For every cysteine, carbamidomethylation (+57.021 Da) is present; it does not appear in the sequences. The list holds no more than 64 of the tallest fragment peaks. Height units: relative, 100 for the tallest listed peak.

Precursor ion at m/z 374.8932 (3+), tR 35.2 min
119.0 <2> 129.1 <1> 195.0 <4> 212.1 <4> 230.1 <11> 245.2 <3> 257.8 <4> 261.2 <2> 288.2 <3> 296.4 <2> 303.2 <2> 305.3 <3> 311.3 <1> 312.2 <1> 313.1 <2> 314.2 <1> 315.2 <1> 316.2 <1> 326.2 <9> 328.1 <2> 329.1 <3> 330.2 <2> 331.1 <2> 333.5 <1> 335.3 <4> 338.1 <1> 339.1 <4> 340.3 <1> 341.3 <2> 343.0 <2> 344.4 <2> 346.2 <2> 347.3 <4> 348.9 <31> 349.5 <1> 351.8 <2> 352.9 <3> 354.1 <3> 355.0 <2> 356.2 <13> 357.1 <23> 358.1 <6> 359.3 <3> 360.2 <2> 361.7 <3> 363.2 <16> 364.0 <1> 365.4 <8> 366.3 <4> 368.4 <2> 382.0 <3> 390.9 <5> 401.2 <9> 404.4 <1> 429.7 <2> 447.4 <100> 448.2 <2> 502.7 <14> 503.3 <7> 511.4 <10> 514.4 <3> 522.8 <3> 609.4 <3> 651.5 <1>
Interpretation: TQLEHILLR [99%]
Elemental formula: C50H87N15O14 | Theoretical neutral mass: 1121.6557 Da | Precursor mass error: +1.8 ppm | Explained intensity: 46% | Cleavages seen: 7 of 8 | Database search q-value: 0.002 | Measured neutral mass: 1121.658 Da
Labelled peaks:
y2: 288.2
y3: 401.2
y4: 514.4
y4++: 257.8
y5++: 326.2
y6++: 390.9
y7++: 447.4
y8++: 511.4
b2: 230.1
b5: 609.4
b5++: 305.3
b6++: 361.7
y8-H2O++ or y8-NH3++: 502.7

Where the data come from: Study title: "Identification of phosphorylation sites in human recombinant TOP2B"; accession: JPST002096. The material is from Homo sapiens. Sample details: strain: HEK293 (protein source); material: recombinant deubiquitinated TOP2B protein, gel band; method: nano C18 LC-MS/MS, LTQ-Orbitrap Velos Pro, CID top-10. Digested with trypsin. The data were collected using CID fragmentation. The fragment scans are low resolution (about ±0.5 m/z).